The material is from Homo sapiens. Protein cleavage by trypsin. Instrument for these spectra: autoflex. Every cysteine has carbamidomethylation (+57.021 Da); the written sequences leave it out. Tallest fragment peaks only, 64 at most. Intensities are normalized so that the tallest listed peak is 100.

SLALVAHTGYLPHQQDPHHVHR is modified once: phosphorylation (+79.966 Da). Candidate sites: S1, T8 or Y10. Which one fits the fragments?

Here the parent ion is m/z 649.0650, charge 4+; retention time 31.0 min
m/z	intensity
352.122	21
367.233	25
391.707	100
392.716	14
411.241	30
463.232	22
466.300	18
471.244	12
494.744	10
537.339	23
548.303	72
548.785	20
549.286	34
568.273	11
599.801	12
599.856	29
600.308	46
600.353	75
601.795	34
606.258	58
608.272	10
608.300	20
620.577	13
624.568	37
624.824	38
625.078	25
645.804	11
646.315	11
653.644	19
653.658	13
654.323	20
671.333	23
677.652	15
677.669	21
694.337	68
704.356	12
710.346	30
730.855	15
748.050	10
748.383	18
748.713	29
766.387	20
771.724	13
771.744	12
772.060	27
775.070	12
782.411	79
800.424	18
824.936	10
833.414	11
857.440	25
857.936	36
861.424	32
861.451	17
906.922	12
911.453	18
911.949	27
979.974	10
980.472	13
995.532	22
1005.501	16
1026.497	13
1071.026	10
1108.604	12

The modification sits at S1, so the peptide is S(ph)LALVAHTGYLPHQQDPHHVHR. b3 at 352.122, y18+++ at 710.346 and y15++ at 911.453 will fit S1 but will not fit T8. S1, not Y10, is consistent with b3 at 352.122, y18+++ at 710.346 and y15++ at 911.453.

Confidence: very strong
Peak identities:
352.122	b3
367.233	b4-H3PO4
391.707	y6++
411.241	y3
463.232	y11+++
466.300	b5-H3PO4
471.244	internal-PHHV
537.339	b6-H3PO4
548.303	y4
568.273	y9-H2O++
606.258	internal-PHQQD
608.300	internal-PHHVH
624.568	prec-H3PO4++++
624.824	prec-H3PO4++++ isotope
625.078	prec-H3PO4++++ 2nd isotope
645.804	y10++
653.658	y16+++
694.337	y11++
710.346	y18+++
748.050	y19+++
748.383	y19+++ isotope
748.713	y19+++ 2nd isotope
771.724	y20+++
772.060	y20+++ isotope
782.411	y6
857.440	b16-H3PO4++
857.936	b16-H3PO4++ isotope
911.453	y15++
911.949	y15++ isotope
979.974	y16++
980.472	y16++ isotope
995.532	b10-H3PO4
1108.604	b11-H3PO4